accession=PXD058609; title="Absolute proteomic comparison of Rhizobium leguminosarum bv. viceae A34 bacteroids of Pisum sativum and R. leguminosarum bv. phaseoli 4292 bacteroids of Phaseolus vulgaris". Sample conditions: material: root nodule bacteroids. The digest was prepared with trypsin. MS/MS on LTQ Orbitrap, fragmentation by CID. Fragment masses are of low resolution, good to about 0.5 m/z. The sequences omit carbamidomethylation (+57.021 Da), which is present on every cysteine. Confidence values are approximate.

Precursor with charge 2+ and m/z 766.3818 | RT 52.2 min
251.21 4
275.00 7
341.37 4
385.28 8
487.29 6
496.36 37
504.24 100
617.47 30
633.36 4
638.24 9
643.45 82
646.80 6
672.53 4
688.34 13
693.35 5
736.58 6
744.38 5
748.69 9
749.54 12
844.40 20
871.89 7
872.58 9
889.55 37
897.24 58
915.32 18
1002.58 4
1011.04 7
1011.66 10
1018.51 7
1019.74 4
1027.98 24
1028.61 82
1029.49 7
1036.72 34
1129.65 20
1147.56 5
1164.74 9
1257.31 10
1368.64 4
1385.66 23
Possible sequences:
1. [-17.0265]-QQQQFNSAITQGAK, almost certain
Formula: C65H102N20O23; Precursor mass error: +4.2 ppm; Intensity explained: 78%; Backbone bonds with an ion: 10 of 13; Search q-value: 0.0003; Neutral mass: 1530.749 Da; Stretches of unproven order: Q1-Q2, N6-S7, G12-A13
Peak assignments: y3 at 275.00; y5 at 504.24; y6 at 617.47; y7 at 688.34; y9 at 889.55; y10 at 1036.72; y11 at 1164.74; y12^2 at 646.80; b4 at 496.36; b5 at 643.45; b7 at 844.40; b8 at 915.32; b9 at 1028.61; b10 at 1129.65; b13 at 1385.66; y4-18 at 385.28; y5-17 at 487.29; y9-17 at 872.58; y10-18 at 1018.51; y11-17 at 1147.56; y12-18^2 at 638.24; b9-17 at 1011.66; b13-17 at 1368.64; b9 13C at 1029.49